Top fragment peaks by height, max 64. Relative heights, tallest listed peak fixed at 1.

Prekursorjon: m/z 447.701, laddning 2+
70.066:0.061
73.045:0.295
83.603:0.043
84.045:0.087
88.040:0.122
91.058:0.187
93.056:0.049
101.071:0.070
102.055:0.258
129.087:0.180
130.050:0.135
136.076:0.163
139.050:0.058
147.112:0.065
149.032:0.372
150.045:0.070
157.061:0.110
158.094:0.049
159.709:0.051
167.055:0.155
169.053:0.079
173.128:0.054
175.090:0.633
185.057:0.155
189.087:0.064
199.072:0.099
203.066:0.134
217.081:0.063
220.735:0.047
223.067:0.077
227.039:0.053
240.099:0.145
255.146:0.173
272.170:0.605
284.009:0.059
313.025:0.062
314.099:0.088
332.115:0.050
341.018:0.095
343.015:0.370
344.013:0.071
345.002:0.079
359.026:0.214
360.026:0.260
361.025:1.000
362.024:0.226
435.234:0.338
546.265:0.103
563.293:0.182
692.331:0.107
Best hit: DSEQYPR [0.95]
Share of listed intensity explained: 33%
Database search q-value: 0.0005
Protein match: Beta sliding clamp (dnaN, O06672)
Location: 119-125
Precursor neutral mass: 893.387 Da
Marked peaks: y2 272.170, y3 435.234, E immonium 102.055, y4 563.293, y2-NH3 255.146, Y immonium 136.076, b2-H2O 185.057, b2 203.066, a1 88.040, y5 692.331, y4-NH3 546.265, b3-H2O 314.099, E-H2O immonium 84.045, Q immonium 101.071, P immonium 70.066, b3 332.115, y1-NH3 158.094

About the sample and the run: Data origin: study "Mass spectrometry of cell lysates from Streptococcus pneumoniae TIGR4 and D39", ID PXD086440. Organisms in this study: Streptococcus pneumoniae TIGR4 and Streptococcus pneumoniae D39. The protease here was trypsin. Analysis was carried out on Q Exactive HF.